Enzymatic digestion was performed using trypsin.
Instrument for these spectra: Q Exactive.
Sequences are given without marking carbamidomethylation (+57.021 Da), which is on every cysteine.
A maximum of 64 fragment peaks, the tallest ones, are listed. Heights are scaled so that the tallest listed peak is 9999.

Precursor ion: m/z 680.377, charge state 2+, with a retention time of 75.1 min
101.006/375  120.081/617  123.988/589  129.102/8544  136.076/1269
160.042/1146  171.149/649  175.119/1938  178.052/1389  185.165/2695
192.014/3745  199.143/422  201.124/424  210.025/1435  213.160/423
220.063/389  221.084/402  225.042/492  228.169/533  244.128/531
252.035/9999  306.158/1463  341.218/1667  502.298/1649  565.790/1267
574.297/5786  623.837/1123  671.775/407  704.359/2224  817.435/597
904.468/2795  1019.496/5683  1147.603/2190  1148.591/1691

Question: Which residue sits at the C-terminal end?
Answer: It is arginine (R).

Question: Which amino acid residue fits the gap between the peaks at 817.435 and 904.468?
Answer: The spacing of 87.033 matches serine (S), whose residue mass is 87.032.

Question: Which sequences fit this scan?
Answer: IVKDSLSDEVVR (confidence 99%)

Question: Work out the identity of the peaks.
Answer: {"y1": 175.12, "y4": 502.30, "y6": 704.36, "y7": 817.44, "y8": 904.47, "y9": 1019.50, "y10": 1147.60, "y10 2+": 574.30, "y11 2+": 623.84, "b2": 213.16, "y10-NH3 2+": 565.79, "a2": 185.17, "int VV-CO": 171.15, "int VV": 199.14, "int SL": 201.12, "int VK": 228.17, "int KD": 244.13}